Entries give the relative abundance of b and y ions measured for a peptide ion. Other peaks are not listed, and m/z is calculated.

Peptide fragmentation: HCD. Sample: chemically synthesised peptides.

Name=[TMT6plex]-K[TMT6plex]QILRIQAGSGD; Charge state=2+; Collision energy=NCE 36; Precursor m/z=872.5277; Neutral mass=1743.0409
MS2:
191.0663;9 [y2]
406.1569;12 [y5]
587.4281;68 [b1]
605.9236;63 [b6^2+]
669.9529;100 [b7^2+]
705.4715;55 [b8^2+]
715.4867;34 [b2]
733.9822;55 [b9^2+]
777.4982;45 [b10^2+]
803.4006;25 [y8]
806.0090;83 [b11^2+]
828.5707;31 [b3]
916.4847;37 [y9]
941.6548;29 [b4]
1029.5687;31 [y10]
1097.7559;12 [b5]
1157.6273;46 [y11]
//

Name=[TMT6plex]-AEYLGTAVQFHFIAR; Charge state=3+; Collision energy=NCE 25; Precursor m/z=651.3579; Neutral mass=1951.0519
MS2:
175.1190;23 [y1]
246.1561;21 [y2]
301.2073;4 [b1]
322.1874;42 [y5^2+]
359.2401;23 [y3]
395.7216;27 [y6^2+]
430.2499;9 [b2]
459.7509;92 [y7^2+]
506.3085;57 [y4]
509.2851;52 [y8^2+]
544.8036;25 [y9^2+]
593.3132;27 [b3]
595.3275;12 [y10^2+]
623.8382;14 [y11^2+]
643.3674;100 [y5]
680.3802;4 [y12^2+]
706.3973;23 [b4]
723.8826;34 [b11^2+]
761.9119;3 [y13^2+]
763.4188;29 [b5]
790.4359;86 [y6]
797.4168;14 [b12^2+]
826.4332;3 [y14^2+]
853.9588;13 [b13^2+]
864.4664;29 [b6]
889.4774;14 [b14^2+]
918.4944;87 [y7]
935.5035;64 [b7]
1017.5629;26 [y8]
1034.5720;26 [b8]
1088.6000;8 [y9]
1162.6306;9 [b9]
1246.6691;3 [y11]
1309.6990;6 [b10]
//

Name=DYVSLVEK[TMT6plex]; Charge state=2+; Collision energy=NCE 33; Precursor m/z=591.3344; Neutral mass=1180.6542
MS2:
279.0975;72 [b2]
376.2757;62 [y1]
378.1660;22 [b3]
452.2893;2 [y6^2+]
465.1980;9 [b4]
505.3183;99 [y2]
604.3867;100 [y3]
717.4708;25 [y4]
804.5028;67 [y5]
903.5712;7 [y6]
//

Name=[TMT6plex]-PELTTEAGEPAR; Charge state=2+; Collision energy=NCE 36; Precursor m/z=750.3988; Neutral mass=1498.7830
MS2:
175.1190;62 [y1]
343.2088;97 [y3]
456.2656;49 [b2]
529.2729;8 [y5]
569.3496;26 [b3]
600.3100;49 [y6]
670.3973;20 [b4]
830.4003;16 [y8]
900.4876;49 [b6]
931.4479;33 [y9]
971.5247;23 [b7]
1028.5461;31 [b8]
1044.5320;41 [y10]
1157.5887;100 [b9]
1173.5746;15 [y11]
1254.6415;5 [b10]
1325.6786;28 [b11]
//

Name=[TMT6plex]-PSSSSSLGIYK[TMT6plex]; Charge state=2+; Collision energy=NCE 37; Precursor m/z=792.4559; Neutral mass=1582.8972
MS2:
327.2230;3 [b1]
376.2757;100 [y1]
414.2550;34 [b2]
455.2840;1 [y6^2+]
501.2870;26 [b3]
539.3391;94 [y2]
542.3160;2 [y8^2+]
588.3190;22 [b4]
652.4232;17 [y3]
675.3511;27 [b5]
709.4446;59 [y4]
762.3831;46 [b6]
822.5287;19 [y5]
875.4672;27 [b7]
909.5607;17 [y6]
932.4886;60 [b8]
996.5927;14 [y7]
1045.5728;34 [b9]
1083.6248;11 [y8]
1170.6567;9 [y9]
1208.6360;13 [b10]
1257.6888;8 [y10]
//

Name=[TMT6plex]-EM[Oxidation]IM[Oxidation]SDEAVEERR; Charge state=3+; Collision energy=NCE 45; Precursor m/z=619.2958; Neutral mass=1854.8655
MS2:
166.1137;55 [y2^2+]
175.1190;100 [y1]
230.6350;29 [y3^2+]
295.1562;5 [y4^2+]
331.2201;62 [y2]
344.6905;10 [y5^2+]
359.2128;68 [b1]
380.2090;36 [y6^2+]
444.7303;58 [y7^2+]
460.2627;12 [y3]
502.2438;22 [y8^2+]
506.2482;37 [b2]
545.7598;8 [y9^2+]
589.3052;12 [y4]
619.3323;21 [b3]
688.3737;8 [y5]
759.4108;8 [y6]
766.3677;1 [b4]
853.3997;5 [b5]
888.4534;8 [y7]
1003.4803;2 [y8]
1090.5123;4 [y9]
//

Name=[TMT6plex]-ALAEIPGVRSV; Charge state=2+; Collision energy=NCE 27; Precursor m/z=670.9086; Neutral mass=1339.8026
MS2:
205.1183;5 [y2]
301.2073;30 [b1]
361.2194;3 [y3]
414.2914;27 [b2]
485.3285;16 [b3]
568.8531;53 [b9^2+]
612.3691;19 [b10^2+]
614.3621;99 [y6]
727.4551;100 [b5]
856.4887;11 [y8]
881.5294;2 [b7]
927.5258;15 [y9]
980.5978;4 [b8]
1040.6099;14 [y10]
//

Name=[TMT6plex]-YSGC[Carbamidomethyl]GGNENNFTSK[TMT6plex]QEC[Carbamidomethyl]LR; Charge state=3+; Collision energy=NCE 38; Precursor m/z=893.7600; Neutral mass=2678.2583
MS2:
175.1190;100 [y1]
288.2030;19 [y2]
393.2336;98 [b1]
448.2337;72 [y3]
480.2656;54 [b2]
531.8000;15 [y6^2+]
537.2870;24 [b3]
575.3160;31 [y7^2+]
577.2762;33 [y4]
625.8398;21 [y8^2+]
697.3177;70 [b4]
699.3741;30 [y9^2+]
705.3348;48 [y5]
754.3391;27 [b5]
756.3955;26 [y10^2+]
811.3606;55 [b6]
813.4170;38 [y11^2+]
925.4035;60 [b7]
934.9598;10 [y13^2+]
963.4705;13 [y14^2+]
991.9812;22 [y15^2+]
1052.0020;13 [b15^2+]
1054.4462;37 [b8]
1062.5928;10 [y6]
1071.9966;10 [y16^2+]
1100.5073;18 [y17^2+]
1116.5232;18 [b16^2+]
1144.0233;45 [y18^2+]
1149.6248;30 [y7]
1168.4890;18 [b9]
1250.6725;28 [y8]
1253.0806;43 [b18^2+]
1282.5320;26 [b10]
1397.7408;15 [y9]
//

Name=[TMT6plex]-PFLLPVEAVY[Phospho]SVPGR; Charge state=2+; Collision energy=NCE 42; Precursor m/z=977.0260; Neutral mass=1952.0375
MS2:
175.1190;26 [y1]
232.1404;4 [y2]
327.2230;4 [b1]
329.1932;68 [y3]
428.2616;9 [y4]
474.2914;100 [b2]
515.2936;8 [y5]
587.3754;90 [b3]
700.4595;59 [b4]
758.3233;4 [y6]
857.3917;3 [y7]
896.5807;6 [b6]
928.4288;13 [y8]
1025.6233;5 [b7]
1057.4714;3 [y9]
1096.6604;7 [b8]
1156.5398;5 [y10]
1253.5925;23 [y11]
1366.6766;6 [y12]
1479.7607;3 [y13]
//